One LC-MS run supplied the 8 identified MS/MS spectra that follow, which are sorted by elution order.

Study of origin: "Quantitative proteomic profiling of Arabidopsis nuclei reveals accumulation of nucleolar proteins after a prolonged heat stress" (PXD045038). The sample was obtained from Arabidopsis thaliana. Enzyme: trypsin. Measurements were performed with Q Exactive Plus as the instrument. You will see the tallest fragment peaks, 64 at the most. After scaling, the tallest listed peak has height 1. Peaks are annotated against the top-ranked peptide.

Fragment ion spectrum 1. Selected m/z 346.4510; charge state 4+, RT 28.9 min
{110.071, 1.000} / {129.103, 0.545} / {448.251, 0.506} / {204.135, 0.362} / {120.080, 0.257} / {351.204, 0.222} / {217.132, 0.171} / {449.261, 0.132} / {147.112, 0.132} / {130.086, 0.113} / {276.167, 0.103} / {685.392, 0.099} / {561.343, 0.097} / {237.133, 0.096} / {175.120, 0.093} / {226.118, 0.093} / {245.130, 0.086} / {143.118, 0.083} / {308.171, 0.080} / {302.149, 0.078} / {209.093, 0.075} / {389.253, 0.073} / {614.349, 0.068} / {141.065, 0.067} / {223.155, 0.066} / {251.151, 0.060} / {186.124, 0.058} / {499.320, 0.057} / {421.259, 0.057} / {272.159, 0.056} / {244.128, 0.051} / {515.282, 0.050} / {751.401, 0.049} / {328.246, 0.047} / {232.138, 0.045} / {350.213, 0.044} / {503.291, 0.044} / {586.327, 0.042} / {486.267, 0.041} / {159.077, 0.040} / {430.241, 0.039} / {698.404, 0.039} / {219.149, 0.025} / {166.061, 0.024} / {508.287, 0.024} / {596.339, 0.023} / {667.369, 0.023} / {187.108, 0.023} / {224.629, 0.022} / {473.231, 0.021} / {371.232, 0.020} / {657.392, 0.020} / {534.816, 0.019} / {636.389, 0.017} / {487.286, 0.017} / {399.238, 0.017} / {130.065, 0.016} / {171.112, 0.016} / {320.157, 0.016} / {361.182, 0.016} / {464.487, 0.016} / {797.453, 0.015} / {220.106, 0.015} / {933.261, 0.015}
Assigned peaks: 147.112 y1; 204.135 y2; 351.204 y3; 448.251 y4; 224.629 y4^2; 561.343 y5; 698.404 y6; 797.453 y7; 399.238 y7^2; 534.816 y10^2; 473.231 b5; 586.327 b6; 685.392 b7; 129.103 y1-18; 130.086 y1-17; 186.124 y2-18; 187.108 y2-17; 667.369 b7-18; 508.287 b10-17^2; 159.077 a2; 657.392 a7; 143.118 GI-28 internal; 171.112 GI internal; 217.132 PF-28 internal; 223.155 HI-28 internal; 237.133 VH internal; 244.128 DK internal; 245.130 PF internal; 251.151 HI internal; 272.159 TGI internal; 302.149 PFG internal; 371.232 TGIV internal; 110.071 imm H; 120.080 imm F
Top hit: ADKTGIVHIPFGK - 0.99
Calculated mass: 1381.7718 Da
Residues whose order the peaks leave open: A1-K3, T4-G5

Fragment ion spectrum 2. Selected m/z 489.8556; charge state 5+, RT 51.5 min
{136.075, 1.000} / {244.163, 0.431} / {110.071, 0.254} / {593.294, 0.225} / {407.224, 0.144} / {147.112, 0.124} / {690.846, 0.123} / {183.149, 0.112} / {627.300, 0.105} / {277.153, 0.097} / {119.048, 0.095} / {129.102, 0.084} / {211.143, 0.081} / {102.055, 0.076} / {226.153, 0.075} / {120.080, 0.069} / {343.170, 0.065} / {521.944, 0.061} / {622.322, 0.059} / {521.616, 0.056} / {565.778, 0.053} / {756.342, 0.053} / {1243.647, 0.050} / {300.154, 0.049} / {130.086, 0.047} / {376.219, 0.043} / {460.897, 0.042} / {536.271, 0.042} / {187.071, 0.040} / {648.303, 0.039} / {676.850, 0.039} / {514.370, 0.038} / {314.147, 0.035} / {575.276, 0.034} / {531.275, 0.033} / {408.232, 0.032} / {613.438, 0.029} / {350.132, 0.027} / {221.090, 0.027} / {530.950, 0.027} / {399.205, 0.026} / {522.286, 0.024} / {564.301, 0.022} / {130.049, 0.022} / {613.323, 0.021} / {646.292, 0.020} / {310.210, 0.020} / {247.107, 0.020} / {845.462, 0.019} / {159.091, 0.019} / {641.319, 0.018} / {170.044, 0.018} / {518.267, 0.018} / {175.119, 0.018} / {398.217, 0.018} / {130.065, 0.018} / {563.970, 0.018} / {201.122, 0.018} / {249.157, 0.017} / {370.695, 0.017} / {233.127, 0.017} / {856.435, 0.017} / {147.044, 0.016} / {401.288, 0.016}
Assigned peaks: 147.112 y1; 244.163 y2; 407.224 y3; 536.271 y4; 593.294 y5; 756.342 y6; 343.170 b3; 627.300 b5; 370.695 b6^2; 399.205 b7^2; 565.778 b9^2; 1243.647 b10; 622.322 b10^2; 690.846 b11^2; 460.897 b11^3; 530.950 b13^3; 845.462 b14^2; 563.970 b14^3; 129.102 y1-18; 130.086 y1-17; 226.153 y2-18; 518.267 y4-18; 575.276 y5-18; 613.323 b10-18^2; 183.149 PL-28 internal; 187.071 GE internal; 211.143 PL internal; 221.090 YG internal; 310.210 PLV internal; 350.132 YGE internal; 398.217 FHI internal; 102.055 imm E; 110.071 imm H; 120.080 imm F; 136.075 imm Y; 159.091 imm W; 564.301 b14^3 13C
Top hit: ARDFHIGWFIHPLVYGEYPK - 0.99
Calculated mass: 2444.2430 Da
Residues whose order the peaks leave open: A1-D3, F4-H5, W8-F9, P12-L13

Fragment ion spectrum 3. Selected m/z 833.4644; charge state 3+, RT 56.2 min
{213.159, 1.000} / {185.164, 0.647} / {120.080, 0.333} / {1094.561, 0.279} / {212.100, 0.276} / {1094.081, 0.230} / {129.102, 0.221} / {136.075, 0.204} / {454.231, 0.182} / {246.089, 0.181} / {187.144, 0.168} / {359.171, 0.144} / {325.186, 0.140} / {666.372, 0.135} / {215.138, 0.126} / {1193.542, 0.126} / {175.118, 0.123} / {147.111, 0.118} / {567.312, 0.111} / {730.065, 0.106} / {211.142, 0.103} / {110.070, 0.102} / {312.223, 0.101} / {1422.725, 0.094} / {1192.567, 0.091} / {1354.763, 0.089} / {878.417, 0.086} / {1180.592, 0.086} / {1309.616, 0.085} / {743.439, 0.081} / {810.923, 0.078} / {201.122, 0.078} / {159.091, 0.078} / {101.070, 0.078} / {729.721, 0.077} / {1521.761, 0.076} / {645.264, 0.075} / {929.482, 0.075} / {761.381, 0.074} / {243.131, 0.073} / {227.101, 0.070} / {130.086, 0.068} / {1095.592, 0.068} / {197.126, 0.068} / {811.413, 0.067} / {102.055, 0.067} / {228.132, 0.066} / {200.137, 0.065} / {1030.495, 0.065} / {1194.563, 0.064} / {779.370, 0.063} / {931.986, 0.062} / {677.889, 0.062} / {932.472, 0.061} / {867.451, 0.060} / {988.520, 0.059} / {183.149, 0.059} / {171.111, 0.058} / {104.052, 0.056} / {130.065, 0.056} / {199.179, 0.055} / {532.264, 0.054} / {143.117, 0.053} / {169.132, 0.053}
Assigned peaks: 147.111 y1; 532.264 y4; 929.482 y7; 1180.592 y10; 1309.616 y11; 1422.725 y12; 1521.761 y13; 761.381 y13^2; 810.923 y14^2; 867.451 y15^2; 931.986 y16^2; 988.520 y17^2; 1094.081 y19^2; 729.721 y19^3; 213.159 b2; 312.223 b3; 129.102 y1-18; 130.086 y1-17; 130.065 y2-17^2; 185.164 a2; 169.132 VP-28 internal; 197.126 VP internal; 200.137 NL-28 internal; 212.100 PN internal; 215.138 LE-28 internal; 228.132 NL internal; 243.131 LE internal; 325.186 PNL internal; 567.312 PNLEI internal; 101.070 imm Q; 102.055 imm E; 110.070 imm H; 120.080 imm F
Top hit: IVVPNLEIVVIEGGHHFIQQEK - 0.99
Calculated mass: 2497.3693 Da
Residues whose order the peaks leave open: I1-V2, P4-N5, G13-H15, H16-I18, Q19-E21

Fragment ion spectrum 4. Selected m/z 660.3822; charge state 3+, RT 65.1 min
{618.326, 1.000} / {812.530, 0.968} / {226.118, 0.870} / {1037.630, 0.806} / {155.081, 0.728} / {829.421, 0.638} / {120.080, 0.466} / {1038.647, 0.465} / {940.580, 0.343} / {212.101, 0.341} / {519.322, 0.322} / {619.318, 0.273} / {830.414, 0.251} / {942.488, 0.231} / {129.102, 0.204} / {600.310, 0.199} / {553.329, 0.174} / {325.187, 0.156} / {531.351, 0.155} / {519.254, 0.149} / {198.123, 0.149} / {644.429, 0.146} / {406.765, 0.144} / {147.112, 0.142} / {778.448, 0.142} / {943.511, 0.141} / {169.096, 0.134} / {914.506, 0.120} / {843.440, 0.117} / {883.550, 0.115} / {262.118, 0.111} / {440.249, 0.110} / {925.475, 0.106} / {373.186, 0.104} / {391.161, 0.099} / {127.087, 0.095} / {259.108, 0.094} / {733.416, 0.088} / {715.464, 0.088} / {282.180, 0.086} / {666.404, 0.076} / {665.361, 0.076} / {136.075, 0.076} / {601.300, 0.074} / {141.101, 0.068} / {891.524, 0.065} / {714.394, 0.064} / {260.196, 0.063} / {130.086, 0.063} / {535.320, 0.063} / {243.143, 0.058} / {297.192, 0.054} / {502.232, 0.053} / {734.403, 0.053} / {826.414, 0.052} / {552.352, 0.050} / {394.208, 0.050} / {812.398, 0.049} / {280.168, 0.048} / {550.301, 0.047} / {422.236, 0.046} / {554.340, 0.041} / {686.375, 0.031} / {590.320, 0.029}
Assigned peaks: 147.112 y1; 260.196 y2; 531.351 y5; 644.429 y6; 715.464 y7; 812.530 y8; 406.765 y8^2; 883.550 y9; 940.580 y10; 1037.630 y11; 519.322 y11^2; 391.161 b3; 519.254 b4; 618.326 b5; 829.421 b7; 942.488 b8; 129.102 y1-18; 130.086 y1-17; 259.108 b2-18; 502.232 b4-17; 600.310 b5-18; 601.300 b5-17; 812.398 b7-17; 925.475 b8-17; 914.506 a8; 127.087 PG-28 internal; 141.101 AP-28 internal; 155.081 PG internal; 169.096 AP internal; 212.101 PN internal; 226.118 PGA internal; 243.143 NK internal; 262.118 FN internal; 282.180 PAL internal; 325.187 PNI internal; 394.208 PGAPA internal; 422.236 PNIP internal; 440.249 PALSA internal; 553.329 PALSAL internal; 120.080 imm F
Top hit: (ac)-SFNKVPNIPGAPALSALLK - 0.99
Calculated mass: 1978.1251 Da
Residues whose order the peaks leave open: S1-N3, P6-N7, S15-L17

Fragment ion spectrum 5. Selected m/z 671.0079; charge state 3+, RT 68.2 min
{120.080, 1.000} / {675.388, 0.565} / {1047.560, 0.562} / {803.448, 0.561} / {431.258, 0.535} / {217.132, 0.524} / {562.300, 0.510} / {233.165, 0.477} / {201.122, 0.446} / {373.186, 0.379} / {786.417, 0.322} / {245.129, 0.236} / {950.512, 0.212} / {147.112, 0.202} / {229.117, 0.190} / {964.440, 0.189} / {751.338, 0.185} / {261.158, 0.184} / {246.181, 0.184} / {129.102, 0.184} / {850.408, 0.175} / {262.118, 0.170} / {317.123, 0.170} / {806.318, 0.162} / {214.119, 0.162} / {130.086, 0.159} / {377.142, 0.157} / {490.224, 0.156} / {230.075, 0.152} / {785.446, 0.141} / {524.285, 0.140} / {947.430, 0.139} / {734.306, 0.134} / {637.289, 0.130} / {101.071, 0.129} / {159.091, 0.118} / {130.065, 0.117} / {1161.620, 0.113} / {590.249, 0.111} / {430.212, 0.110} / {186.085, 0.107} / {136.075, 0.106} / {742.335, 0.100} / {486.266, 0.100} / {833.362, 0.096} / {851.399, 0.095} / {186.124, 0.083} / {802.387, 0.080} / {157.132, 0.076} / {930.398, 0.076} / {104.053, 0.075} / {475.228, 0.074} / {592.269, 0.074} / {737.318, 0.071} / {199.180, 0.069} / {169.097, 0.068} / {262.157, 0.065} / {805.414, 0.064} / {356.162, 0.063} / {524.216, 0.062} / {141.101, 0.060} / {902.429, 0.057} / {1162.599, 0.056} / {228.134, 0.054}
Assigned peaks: 147.112 y1; 246.181 y2; 431.258 y4; 562.300 y5; 675.388 y6; 803.448 y7; 950.512 y8; 1047.560 y9; 524.285 y9^2; 1161.620 y10; 261.158 b2; 490.224 b4; 637.289 b5; 751.338 b6; 850.408 b7; 964.440 b8; 129.102 y1-18; 130.086 y1-17; 786.417 y7-17; 734.306 b6-17; 947.430 b8-17; 233.165 a2; 186.085 GQ internal; 186.124 NV-28 internal; 214.119 NV internal; 217.132 PF-28 internal; 228.134 QV internal; 230.075 DN internal; 245.129 PF internal; 262.118 NF internal; 373.186 PFQ internal; 377.142 FDN internal; 430.212 QLMG internal; 475.228 NFNV internal; 486.266 PFQL internal; 101.071 imm Q; 104.053 imm M; 120.080 imm F
Top hit: IFDNFNVNPFQLMGQVK - 0.99
Calculated mass: 2010.0033 Da
Residues whose order the peaks leave open: I1-F2, D3-N4, G14-Q15

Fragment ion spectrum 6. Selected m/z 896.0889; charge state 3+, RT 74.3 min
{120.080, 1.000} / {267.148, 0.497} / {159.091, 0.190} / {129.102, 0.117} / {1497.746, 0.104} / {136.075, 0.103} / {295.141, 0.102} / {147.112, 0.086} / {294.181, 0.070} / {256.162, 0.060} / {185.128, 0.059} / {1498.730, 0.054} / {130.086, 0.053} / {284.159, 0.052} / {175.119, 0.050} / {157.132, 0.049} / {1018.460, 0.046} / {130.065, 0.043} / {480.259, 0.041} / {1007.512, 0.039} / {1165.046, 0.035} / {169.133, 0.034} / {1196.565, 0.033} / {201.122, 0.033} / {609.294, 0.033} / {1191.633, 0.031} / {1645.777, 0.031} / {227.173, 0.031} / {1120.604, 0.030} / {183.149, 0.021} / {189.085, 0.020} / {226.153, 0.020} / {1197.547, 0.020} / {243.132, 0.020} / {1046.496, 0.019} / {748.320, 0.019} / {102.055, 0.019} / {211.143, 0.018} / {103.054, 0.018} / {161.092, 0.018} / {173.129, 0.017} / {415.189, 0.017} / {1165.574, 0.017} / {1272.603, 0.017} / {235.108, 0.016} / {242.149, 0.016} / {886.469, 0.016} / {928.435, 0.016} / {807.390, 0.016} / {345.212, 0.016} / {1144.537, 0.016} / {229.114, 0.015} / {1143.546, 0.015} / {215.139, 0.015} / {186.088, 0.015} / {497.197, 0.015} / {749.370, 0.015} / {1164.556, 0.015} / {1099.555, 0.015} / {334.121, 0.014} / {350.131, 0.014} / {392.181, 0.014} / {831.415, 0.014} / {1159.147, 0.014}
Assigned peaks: 147.112 y1; 294.181 y2; 480.259 y3; 609.294 y4; 1143.546 y8; 1272.603 y9; 1497.746 y11; 749.370 y11^2; 1196.565 y18^2; 295.141 b2; 497.197 b4; 129.102 y1-18; 130.086 y1-17; 1144.537 y17-17^2; 267.148 a2; 215.139 IE-28 internal; 226.153 PK internal; 235.108 FS internal; 243.132 IE internal; 334.121 WM(ox) internal; 102.055 imm E; 120.080 imm F; 136.075 imm Y; 159.091 imm W
Top hit: FFSDVWM(ox)LFPKEEEYIEWFK - 0.90
Calculated mass: 2685.2502 Da
Residues whose order the peaks leave open: S3-D4, V5-F9, P10-K11, E13-I16

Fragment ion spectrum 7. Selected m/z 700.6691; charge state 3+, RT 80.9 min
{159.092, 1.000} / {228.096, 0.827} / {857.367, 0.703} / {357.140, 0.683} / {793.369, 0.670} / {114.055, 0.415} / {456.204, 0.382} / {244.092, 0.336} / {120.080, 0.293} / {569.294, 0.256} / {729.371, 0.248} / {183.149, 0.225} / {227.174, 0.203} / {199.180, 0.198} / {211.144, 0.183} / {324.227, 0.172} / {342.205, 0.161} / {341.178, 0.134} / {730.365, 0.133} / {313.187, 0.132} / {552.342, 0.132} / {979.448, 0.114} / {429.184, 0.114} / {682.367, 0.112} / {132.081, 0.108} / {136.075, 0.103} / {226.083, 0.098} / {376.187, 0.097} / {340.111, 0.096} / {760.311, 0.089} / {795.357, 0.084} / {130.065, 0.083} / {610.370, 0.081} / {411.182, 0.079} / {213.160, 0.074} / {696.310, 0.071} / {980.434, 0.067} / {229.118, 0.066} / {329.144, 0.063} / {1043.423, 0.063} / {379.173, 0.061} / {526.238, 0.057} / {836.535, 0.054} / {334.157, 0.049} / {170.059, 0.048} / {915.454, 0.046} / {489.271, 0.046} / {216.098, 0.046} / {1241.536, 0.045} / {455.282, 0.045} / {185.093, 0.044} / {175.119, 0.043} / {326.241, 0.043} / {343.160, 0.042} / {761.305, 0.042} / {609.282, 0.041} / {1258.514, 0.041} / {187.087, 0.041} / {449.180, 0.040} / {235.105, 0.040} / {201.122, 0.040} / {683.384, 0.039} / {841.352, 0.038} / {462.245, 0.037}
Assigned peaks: 175.119 y1; 379.173 y3; 526.238 y4; 760.311 y6; 857.367 y7; 429.184 y7^2; 1043.423 y8; 114.055 b1; 228.096 b2; 357.140 b3; 456.204 b4; 569.294 b5; 682.367 b6; 462.245 y4-64; 609.282 y5-64; 696.310 y6-64; 1241.536 y10-64; 340.111 b3-17; 329.144 a3; 185.093 PS internal; 199.180 IL-28 internal; 201.122 EV-28 internal; 213.160 VI internal; 216.098 NE-28 internal; 226.083 NE-18 internal; 227.174 IL internal; 229.118 EV internal; 244.092 NE internal; 326.241 VIL internal; 343.160 NEV internal; 376.187 LDF internal; 449.180 DFW internal; 455.282 EVIL internal; 489.271 LLDF internal; 120.080 imm F; 159.092 imm W
Top hit: (ac)-ANEVILLDFWPSM(ox)FGM(ox)R - 0.99
Calculated mass: 2098.9856 Da
Protein: Glutathione S-transferase U19 (GSTU19, Q9ZRW8)
Residues whose order the peaks leave open: L7-F9, S12-M13, G15-M16

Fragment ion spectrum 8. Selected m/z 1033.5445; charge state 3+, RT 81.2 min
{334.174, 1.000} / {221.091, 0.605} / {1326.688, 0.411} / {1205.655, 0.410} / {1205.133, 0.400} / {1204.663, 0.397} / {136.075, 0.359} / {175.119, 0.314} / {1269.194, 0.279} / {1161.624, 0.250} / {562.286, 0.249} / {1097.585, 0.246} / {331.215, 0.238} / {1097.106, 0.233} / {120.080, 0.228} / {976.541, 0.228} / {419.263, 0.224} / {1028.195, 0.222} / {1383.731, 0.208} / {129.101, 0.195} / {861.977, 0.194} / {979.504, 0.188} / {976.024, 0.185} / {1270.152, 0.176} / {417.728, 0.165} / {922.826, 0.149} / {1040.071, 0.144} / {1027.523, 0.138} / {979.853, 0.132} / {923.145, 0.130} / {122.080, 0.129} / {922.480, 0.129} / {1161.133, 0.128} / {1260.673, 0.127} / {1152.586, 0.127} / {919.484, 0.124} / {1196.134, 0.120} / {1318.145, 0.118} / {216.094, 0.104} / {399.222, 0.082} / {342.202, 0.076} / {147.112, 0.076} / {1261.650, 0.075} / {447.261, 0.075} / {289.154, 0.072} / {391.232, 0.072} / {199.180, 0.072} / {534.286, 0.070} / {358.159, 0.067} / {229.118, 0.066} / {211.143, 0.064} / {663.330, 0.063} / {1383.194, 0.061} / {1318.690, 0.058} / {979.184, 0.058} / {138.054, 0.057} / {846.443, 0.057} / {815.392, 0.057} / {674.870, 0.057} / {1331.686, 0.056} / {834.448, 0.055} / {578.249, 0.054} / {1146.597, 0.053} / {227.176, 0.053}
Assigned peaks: 175.119 y1; 331.215 y2; 834.448 y6; 417.728 y6^2; 861.977 y14^2; 919.484 y15^2; 976.024 y16^2; 1040.071 y17^2; 1097.106 y18^2; 1161.133 y19^2; 1204.663 y20^2; 1269.194 y21^2; 1326.688 y22^2; 922.480 y23^3; 979.184 y25^3; 221.091 b2; 334.174 b3; 447.261 b4; 562.286 b5; 1261.650 b11; 1146.597 y9-17; 1196.134 y20-17^2; 1260.673 y21-17^2; 419.263 a4; 534.286 a5; 1027.523 parent-18^3; 199.180 LL-28 internal; 227.176 LL internal; 229.118 LD internal; 342.202 LLD internal; 358.159 LDE internal; 399.222 GLLD internal; 120.080 imm F; 136.075 imm Y
Top hit: YGLLDESQNKLDYVLALTVENFLERR - 0.99
Calculated mass: 3097.6084 Da
Residues whose order the peaks leave open: Y13-E20, N21-E24